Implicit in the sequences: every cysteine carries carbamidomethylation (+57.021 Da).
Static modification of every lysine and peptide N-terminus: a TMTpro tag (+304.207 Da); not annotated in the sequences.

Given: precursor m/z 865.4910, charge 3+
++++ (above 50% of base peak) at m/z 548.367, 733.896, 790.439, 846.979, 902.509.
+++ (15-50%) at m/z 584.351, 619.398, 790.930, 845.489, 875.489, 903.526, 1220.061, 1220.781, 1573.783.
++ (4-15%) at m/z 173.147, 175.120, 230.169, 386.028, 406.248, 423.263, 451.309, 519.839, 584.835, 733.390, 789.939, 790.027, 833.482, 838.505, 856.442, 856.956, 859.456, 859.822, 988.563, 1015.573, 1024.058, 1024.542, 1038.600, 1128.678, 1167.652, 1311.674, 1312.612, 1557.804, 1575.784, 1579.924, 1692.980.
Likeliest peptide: TKAEEPSDLIGPEAPK
Posterior probability: 90%
Formula: C97[13C]21H195N21[15N]6O36
Monoisotopic mass: 2593.4785 Da
Precursor error: -10.5 ppm
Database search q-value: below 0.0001
Neutral mass: 2593.451 Da
Order taken from the database: T1-E5, P6-D8, P12-E13
Peak identities:
y5²⁺	423.263
y1	451.309
y2	548.367
b5²⁺	584.351
y3	619.398
b8²⁺	733.896
b9²⁺	790.439
y5	845.489
b10²⁺	846.979
precursor-NH3³⁺	859.822
b11²⁺	875.489
y6	902.509
b13²⁺	988.563
b14²⁺	1024.058
y8	1128.678
b10	1692.980

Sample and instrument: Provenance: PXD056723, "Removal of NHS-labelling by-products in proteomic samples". Species in the dataset: Homo sapiens and Bos taurus. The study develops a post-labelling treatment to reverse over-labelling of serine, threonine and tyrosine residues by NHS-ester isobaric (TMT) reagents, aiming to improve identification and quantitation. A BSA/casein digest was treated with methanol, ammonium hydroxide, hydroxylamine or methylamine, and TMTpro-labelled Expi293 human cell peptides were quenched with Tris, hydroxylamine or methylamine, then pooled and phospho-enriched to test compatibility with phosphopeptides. Conditions of this sample: strain: Expi293; material: cell line tryptic peptides; treatment: Tris quench. Cleavage enzyme: trypsin. Acquired on Orbitrap Ascend with HCD.